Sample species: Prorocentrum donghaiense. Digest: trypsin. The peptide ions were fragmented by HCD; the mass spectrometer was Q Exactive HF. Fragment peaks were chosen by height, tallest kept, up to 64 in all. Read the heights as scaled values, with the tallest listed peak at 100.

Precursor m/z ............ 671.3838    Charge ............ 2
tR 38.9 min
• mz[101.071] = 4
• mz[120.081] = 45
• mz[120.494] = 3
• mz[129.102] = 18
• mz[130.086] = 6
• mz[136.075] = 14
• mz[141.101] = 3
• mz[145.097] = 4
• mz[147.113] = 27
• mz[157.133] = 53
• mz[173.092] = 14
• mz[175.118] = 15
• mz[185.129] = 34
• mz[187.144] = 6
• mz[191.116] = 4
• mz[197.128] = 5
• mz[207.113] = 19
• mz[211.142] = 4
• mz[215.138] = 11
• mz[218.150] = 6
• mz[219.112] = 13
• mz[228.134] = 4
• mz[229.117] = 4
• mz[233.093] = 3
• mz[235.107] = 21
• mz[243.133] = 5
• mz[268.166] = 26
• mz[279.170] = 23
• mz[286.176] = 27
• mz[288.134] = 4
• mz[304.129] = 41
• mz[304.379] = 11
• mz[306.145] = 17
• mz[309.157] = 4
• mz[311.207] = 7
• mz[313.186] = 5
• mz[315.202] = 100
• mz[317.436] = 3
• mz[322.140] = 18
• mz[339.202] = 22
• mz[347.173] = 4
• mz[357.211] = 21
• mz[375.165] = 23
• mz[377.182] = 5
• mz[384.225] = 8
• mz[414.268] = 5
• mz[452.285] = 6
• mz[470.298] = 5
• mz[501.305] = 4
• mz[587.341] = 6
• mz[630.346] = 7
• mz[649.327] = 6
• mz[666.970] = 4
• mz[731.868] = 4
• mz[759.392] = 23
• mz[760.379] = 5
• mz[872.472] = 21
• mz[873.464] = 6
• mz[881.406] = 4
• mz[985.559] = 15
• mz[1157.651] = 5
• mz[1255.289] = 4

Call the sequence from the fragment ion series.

The neutral mass calculated from the precursor m/z 671.3838 and charge 2+ is 1340.753 Da.

Take water plus a proton (19.018) as the start and read the y series from the C-terminus:
y1 147.113: +128.095 = K
y2 218.150: +71.037 = A
y3 315.202: +97.052 = P
y4 414.268: +99.066 = V
y5 501.305: +87.037 = S
y6 630.346: +129.041 = E
y7 759.392: +129.046 = E
y8 872.472: +113.080 = L/I
y9 985.559: +113.087 = L/I
y11 1157.651: +172.092 = a mass that would fit A + T
Between the last y ion and the whole peptide (MH+): 184.11 = a mass that would fit A + L/I

b series, read from the N-terminus, beginning at a proton (1.007):
b2 185.129: +184.122 = a mass that would fit A + L/I
b3 286.176: +101.047 = T
b4 357.211: +71.035 = A
b5 470.298: +113.087 = L/I

These singly charged ions give only part of the sequence: [184.122 Da]TALLEESVPAK. L = Leu or Ile.

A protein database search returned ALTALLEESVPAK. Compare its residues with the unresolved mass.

The gap of 184.122 is AL, calculated 184.121.
Its calculated mass is 1340.755 Da, and the precursor gives 1340.753.

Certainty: 0.99
Fragment annotation:
m/z 129.102: y1-18
m/z 130.086: y1-17
m/z 145.097: TA-28 internal
m/z 147.113: y1
m/z 157.133: a2
m/z 173.092: TA internal
m/z 185.129: b2
m/z 187.144: LT-28 internal
m/z 197.128: VP internal
m/z 215.138: LT internal
m/z 218.150: y2
m/z 243.133: LE internal
m/z 268.166: b3-18
m/z 286.176: b3
m/z 315.202: y3
m/z 339.202: b4-18
m/z 357.211: b4
m/z 414.268: y4
m/z 452.285: b5-18
m/z 470.298: b5
m/z 501.305: y5
m/z 630.346: y6
m/z 759.392: y7
m/z 872.472: y8
m/z 985.559: y9
m/z 1157.651: y11